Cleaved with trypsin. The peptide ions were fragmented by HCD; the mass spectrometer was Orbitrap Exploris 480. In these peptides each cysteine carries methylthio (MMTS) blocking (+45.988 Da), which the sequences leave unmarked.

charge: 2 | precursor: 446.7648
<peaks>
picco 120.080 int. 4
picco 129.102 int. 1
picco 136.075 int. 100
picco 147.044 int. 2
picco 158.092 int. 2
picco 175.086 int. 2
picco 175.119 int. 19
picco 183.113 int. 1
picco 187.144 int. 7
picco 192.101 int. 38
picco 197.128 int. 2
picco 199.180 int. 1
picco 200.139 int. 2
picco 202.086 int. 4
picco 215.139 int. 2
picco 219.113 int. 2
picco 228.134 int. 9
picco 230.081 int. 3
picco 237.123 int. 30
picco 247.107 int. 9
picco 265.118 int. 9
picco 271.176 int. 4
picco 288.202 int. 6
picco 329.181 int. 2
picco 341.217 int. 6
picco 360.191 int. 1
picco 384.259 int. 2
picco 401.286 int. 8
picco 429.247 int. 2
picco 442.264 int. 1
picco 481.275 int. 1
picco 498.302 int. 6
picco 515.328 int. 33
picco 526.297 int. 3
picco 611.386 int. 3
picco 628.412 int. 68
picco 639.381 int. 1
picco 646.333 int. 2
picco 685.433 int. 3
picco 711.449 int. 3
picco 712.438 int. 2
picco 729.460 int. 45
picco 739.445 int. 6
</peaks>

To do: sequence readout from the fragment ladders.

Since the precursor at m/z 446.7648 has charge 2+, its neutral mass is 891.515 Da.

Here is the y series, read from the C-terminus and starting from water plus a proton (19.018):
y1 175.119: +156.101 = R
y2 288.202: +113.083 = L/I
y3 401.286: +113.084 = L/I
y4 515.328: +114.042 = N
y5 628.412: +113.084 = L/I
y6 729.460: +101.048 = T
Last y ion to whole peptide (MH+): 163.06 = Y

With a calculated mass of 891.518 Da, YTLNLLR is the matched peptide. Note that the steps do not separate L from I.

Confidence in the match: confident
Fragment assignments: 136.075 [immonium Y] | 628.412 [y_5] | 729.460 [y_6] | 515.328 [y_4] | 237.123 [a_2] | 175.119 [y_1] | 228.134 [internal LN] | 265.118 [b_2] | 247.107 [b_2-18] | 401.286 [y_3] | 187.144 [internal TL-28] | 498.302 [y_4-17] | 288.202 [y_2] | 341.217 [internal LNL] | 271.176 [y_2-17] | 711.449 [y_6-18] | 611.386 [y_5-17] | 197.128 [internal TL-18] | 158.092 [y_1-17] | 384.259 [y_3-17] | 200.139 [internal LN-28] | 329.181 [internal TLN] | 215.139 [internal TL] | 712.438 [y_6-17] | 360.191 [b_3-18] | 442.264 [internal TLNL]